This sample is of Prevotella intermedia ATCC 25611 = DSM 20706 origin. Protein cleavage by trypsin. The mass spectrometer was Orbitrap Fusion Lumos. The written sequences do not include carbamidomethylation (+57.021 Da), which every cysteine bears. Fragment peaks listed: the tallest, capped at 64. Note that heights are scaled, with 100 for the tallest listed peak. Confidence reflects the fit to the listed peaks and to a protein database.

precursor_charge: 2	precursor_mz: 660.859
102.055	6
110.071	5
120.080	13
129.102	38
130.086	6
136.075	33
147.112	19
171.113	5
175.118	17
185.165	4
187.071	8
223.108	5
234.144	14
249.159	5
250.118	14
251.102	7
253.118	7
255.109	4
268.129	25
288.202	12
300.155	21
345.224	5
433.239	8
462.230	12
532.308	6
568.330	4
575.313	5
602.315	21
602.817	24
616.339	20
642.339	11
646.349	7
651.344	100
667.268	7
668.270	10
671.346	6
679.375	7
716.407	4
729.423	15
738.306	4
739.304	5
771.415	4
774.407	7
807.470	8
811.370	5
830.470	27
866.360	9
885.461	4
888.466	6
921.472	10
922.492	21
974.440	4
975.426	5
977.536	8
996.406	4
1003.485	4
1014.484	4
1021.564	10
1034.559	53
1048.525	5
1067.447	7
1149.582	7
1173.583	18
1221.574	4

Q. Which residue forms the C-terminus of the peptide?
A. That is lysine (K).

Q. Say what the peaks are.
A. 147.112 (y1) | 234.144 (y2) | 433.239 (y5) | 532.308 (y6) | 679.375 (y7) | 807.470 (y8) | 922.492 (y9) | 1021.564 (y10) | 187.071 (b2) | 300.155 (b3) | 642.339 (b6) | 129.102 (y1-H2O) | 130.086 (y1-NH3) | 102.055 (imm. E) | 120.080 (imm. F)

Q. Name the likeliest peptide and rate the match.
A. GELVDKFVGAASK
Confidence: 0.99
Other contenders: nothing close

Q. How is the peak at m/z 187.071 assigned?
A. Identity of m/z 187.071: b2 - the first 2 residues (GE), charge 1+.

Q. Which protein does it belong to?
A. Thioredoxin (trxA, A0A0H5B082), residues 81 to 93.

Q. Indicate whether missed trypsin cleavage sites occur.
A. Yes, 1: after K6.

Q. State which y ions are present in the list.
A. y1, y2, y5, y6, y7, y8, y9 and y10.